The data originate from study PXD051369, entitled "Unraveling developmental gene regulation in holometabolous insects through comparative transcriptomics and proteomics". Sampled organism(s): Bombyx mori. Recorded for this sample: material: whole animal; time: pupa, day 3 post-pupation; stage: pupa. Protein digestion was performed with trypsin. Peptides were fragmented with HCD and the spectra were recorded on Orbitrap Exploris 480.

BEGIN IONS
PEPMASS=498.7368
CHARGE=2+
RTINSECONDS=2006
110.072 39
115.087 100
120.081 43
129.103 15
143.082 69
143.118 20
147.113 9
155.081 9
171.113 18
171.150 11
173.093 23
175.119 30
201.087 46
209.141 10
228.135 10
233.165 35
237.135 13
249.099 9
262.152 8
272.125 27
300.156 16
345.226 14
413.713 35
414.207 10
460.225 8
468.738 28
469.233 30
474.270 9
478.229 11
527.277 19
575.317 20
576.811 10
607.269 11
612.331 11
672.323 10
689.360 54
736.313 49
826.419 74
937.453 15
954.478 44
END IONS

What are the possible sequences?
FIEESESR (99%)

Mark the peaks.
120.081 → Imm-F
175.119 → y1
233.165 → a2
262.152 → y2
478.229 → y4
607.269 → y5
736.313 → y6
Further peaks fit a co-eluting peptide: AAEAVVQHNTEAVR (3+, m/z 498.93): b2 143.082, b3 272.125, y3 345.226, y4 474.270, y5 575.317, y6 689.360, y7 826.419, y8 954.478